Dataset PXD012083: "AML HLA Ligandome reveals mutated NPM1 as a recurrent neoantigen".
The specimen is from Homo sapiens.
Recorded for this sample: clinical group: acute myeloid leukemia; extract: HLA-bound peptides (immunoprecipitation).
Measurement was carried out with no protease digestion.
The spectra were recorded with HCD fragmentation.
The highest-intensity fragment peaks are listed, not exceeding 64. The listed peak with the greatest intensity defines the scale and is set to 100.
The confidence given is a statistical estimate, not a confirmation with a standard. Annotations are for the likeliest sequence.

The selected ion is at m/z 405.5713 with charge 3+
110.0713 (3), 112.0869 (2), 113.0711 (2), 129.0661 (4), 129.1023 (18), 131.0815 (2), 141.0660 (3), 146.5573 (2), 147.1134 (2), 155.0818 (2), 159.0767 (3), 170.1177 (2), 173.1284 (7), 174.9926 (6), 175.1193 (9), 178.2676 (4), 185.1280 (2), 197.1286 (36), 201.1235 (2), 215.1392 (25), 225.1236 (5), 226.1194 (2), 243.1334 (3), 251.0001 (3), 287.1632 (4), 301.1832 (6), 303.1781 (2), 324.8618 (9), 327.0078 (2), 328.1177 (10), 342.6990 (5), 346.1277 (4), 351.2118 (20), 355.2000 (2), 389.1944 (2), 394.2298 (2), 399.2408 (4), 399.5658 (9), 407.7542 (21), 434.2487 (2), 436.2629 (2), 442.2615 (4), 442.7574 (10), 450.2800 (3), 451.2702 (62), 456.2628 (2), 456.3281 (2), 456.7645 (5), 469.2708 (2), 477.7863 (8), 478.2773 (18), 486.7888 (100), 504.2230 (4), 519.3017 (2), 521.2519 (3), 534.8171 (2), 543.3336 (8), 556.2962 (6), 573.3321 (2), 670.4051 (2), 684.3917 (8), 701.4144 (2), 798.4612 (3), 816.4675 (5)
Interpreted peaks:
y1 +R: 175.1193
y2 +Q: 303.1781
y4^2+ +NR: 287.1632
y5 +K: 701.4144
y5^2+: 351.2118
y6^2+ +I: 407.7542
y7^2+ +S: 451.2702
y7^3+: 301.1832
y8^2+ +A: 486.7888
y8^3+: 324.8618
y9^2+ +L: 543.3336
b2 +EL: 243.1334
b8^2+: 456.7645
y4-NH3: 556.2962
y5-NH3: 684.3917
y5-NH3^2+: 342.6990
y6-NH3^2+: 399.2408
y7-H2O^2+: 442.2615
y7-NH3^2+: 442.7574
y8-H2O^2+: 477.7863
y8-NH3^2+: 478.2773
y9-NH3^2+: 534.8171
b2-H2O: 225.1236
a2: 215.1392
precursor-H2O^3+: 399.5658
internal AS-CO: 131.0815
internal AS-H2O: 141.0660
internal AS: 159.0767
internal SI-CO: 173.1284
internal LA: 185.1280
internal SI: 201.1235
immonium R-NH3: 112.0869
Best match: ELASIKNRQR
ID confidence: almost certain
Modifications: none
Formula: C50H91N19O16
Calculated mass: 1213.6891 Da
Mass error: +2.4 ppm
Intensity explained: 73%
Protein match: Ran-binding protein 9 (RANBP9, Q96S59)
Residues: 400-409
Protein's organism: Homo sapiens
Measured neutral mass: 1213.692 Da